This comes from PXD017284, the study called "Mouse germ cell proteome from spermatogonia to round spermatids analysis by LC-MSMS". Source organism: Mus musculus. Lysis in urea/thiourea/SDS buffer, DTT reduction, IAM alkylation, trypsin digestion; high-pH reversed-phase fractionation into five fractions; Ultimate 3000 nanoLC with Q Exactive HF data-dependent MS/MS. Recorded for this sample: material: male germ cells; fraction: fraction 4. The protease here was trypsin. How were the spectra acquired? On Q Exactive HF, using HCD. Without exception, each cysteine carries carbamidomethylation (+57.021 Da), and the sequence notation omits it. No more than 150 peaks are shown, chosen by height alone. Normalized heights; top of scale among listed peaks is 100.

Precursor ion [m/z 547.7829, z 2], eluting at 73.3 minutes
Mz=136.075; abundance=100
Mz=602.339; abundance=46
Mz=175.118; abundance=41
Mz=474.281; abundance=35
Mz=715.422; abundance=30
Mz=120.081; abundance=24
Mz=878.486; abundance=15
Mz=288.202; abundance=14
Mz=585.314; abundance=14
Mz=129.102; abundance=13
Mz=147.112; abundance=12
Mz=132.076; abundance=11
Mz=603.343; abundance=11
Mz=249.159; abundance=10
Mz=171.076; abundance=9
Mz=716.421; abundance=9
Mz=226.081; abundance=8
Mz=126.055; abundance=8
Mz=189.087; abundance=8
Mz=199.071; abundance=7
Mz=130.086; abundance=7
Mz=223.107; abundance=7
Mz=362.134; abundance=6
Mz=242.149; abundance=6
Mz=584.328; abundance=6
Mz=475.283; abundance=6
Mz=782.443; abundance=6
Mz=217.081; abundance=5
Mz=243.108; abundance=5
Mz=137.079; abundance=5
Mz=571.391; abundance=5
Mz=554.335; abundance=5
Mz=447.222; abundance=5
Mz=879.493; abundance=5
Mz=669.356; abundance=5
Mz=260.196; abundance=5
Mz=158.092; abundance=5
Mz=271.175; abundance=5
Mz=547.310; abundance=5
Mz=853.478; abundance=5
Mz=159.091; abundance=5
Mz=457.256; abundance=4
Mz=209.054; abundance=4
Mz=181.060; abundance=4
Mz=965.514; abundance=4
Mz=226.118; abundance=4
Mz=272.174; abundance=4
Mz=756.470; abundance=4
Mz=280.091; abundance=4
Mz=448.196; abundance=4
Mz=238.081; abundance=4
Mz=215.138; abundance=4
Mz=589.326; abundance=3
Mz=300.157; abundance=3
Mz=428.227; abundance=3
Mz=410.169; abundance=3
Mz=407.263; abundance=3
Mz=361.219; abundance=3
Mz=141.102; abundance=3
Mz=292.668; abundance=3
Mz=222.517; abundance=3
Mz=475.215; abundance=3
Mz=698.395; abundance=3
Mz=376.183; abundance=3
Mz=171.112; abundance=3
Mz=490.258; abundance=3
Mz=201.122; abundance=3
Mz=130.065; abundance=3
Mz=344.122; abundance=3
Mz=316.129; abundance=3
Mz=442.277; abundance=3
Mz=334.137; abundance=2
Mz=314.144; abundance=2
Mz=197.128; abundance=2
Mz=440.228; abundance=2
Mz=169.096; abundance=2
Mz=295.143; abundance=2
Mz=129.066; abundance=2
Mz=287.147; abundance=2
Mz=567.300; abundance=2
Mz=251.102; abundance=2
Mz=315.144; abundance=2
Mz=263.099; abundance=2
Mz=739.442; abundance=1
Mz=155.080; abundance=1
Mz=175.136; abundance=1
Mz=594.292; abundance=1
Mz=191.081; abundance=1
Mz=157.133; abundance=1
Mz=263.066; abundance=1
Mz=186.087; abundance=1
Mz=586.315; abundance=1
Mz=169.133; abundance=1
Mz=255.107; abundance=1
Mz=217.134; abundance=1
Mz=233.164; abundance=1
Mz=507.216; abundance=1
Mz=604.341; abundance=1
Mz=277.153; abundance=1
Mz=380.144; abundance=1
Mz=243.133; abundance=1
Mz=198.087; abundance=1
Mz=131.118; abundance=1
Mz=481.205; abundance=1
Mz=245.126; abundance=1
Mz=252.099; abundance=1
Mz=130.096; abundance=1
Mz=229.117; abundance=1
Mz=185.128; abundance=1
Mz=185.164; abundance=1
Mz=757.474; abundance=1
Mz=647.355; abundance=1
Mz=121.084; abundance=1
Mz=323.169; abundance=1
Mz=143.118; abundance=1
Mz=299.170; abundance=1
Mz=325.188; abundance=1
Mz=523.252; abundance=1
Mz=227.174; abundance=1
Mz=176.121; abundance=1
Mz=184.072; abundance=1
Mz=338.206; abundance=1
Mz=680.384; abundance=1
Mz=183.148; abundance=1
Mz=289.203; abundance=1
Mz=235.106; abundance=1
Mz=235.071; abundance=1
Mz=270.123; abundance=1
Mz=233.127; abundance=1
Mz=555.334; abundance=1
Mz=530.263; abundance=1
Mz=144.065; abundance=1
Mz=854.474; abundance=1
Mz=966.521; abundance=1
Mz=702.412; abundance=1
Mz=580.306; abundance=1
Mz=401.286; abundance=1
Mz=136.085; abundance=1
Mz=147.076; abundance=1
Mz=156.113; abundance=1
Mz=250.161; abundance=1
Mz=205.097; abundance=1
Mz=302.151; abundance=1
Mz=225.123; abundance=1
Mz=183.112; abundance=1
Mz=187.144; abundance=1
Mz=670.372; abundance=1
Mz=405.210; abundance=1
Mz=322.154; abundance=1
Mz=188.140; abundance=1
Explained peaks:
136.075,imm Y
602.339,y4
175.118,y1
474.281,y3
715.422,y5
878.486,y6
288.202,y2
585.314,y4-NH3
603.343,y4 isotope
249.159,YL-CO internal
716.421,y5 isotope
189.087,a2
199.071,b2-H2O
223.107,SY-CO internal
362.134,b3-H2O
242.149,LQ internal
584.328,y4-H2O
475.283,y3 isotope
217.081,b2
137.079,imm Y isotope
879.493,y6 isotope
158.092,y1-NH3
271.175,y2-NH3
159.091,imm W
457.256,y3-NH3
965.514,y7
428.227,LQW internal
475.215,b4-H2O
698.395,y5-NH3
287.147,QW-CO internal
251.102,SY internal
315.144,QW internal
586.315,y4-NH3 isotope
604.341,y4 2nd isotope
277.153,YL internal
380.144,b3
176.121,y1 isotope
289.203,y2 isotope
966.521,y7 isotope
250.161,YL-CO internal isotope
405.210,YLQ internal
Possible peptides:
1) ESYLQWLR (confident)
Modifications: none
Chemical formula: C51H75N13O14
Bonds covered: 7 of 7
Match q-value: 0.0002
Protein's organism: Mus musculus
Order not shown by the fragments: none